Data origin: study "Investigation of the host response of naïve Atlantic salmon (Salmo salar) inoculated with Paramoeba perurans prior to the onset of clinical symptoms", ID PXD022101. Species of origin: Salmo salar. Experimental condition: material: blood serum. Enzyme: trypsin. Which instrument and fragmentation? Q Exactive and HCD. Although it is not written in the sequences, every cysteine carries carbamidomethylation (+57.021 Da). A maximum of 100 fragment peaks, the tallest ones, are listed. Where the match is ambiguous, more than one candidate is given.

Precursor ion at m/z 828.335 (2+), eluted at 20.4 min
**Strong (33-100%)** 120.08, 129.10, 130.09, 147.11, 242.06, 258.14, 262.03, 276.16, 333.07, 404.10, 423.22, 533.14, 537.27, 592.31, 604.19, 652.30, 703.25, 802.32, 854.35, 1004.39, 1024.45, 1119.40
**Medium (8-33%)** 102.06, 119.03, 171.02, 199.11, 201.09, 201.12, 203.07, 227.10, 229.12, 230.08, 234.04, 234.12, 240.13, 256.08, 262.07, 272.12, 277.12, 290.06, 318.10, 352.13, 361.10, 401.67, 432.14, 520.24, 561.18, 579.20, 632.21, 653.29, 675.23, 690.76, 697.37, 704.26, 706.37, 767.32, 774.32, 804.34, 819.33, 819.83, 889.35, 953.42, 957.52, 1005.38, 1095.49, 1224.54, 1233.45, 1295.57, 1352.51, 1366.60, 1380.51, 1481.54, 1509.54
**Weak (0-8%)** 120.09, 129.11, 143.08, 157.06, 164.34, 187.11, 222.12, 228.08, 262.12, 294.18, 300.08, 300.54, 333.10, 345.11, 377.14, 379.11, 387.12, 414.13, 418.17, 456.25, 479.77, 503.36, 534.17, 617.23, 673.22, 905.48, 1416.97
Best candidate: not identified
Measured neutral mass: 1654.655 Da